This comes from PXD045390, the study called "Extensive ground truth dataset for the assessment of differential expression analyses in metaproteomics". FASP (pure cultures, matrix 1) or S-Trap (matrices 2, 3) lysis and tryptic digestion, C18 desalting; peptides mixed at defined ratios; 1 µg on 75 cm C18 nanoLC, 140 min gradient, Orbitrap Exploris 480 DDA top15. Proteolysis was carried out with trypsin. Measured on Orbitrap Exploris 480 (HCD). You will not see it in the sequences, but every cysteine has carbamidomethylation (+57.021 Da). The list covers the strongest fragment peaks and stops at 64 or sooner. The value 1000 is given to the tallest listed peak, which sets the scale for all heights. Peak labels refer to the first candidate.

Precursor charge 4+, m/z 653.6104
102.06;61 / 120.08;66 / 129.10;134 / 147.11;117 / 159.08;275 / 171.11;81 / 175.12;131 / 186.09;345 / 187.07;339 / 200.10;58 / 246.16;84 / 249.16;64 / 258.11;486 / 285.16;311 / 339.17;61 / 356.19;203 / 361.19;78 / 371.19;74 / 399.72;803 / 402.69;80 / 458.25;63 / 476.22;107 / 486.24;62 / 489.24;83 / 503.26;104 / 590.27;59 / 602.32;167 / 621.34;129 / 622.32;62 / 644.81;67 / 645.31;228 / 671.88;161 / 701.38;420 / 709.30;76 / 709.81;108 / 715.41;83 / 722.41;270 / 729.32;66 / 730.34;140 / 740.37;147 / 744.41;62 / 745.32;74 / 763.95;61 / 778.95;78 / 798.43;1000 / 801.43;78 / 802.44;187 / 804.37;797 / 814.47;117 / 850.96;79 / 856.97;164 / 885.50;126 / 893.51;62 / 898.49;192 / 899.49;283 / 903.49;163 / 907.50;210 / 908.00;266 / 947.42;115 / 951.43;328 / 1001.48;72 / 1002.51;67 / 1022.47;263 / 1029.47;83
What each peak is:
m/z 798.43: y7
m/z 399.72: y7^2
m/z 258.11: b3
m/z 701.38: y6
m/z 187.07: b2
m/z 899.49: y8
m/z 159.08: a2
m/z 908.00: b17^2 isotope
m/z 907.50: b17^2
m/z 898.49: b17-18^2
m/z 856.97: b16^2
m/z 129.10: y1-18
m/z 147.11: y1
m/z 361.19: b7-18^2
m/z 371.19: b4
m/z 102.06: imm(E)
Best match: DAALPDRPGRPEKPVLTPPTQVEK - 0.90
Modified residues: none; Order not fixed by the main ion series: D1-A2, P5-L16, P19-E23
Further peaks fit a co-eluting peptide: AGEM(+15.99)TSILQDAR/2 at m/z 654.31, with y1 175.12, y2 246.16, y4 489.24, y5 602.32, y6 715.41, y7 802.44, y8 903.49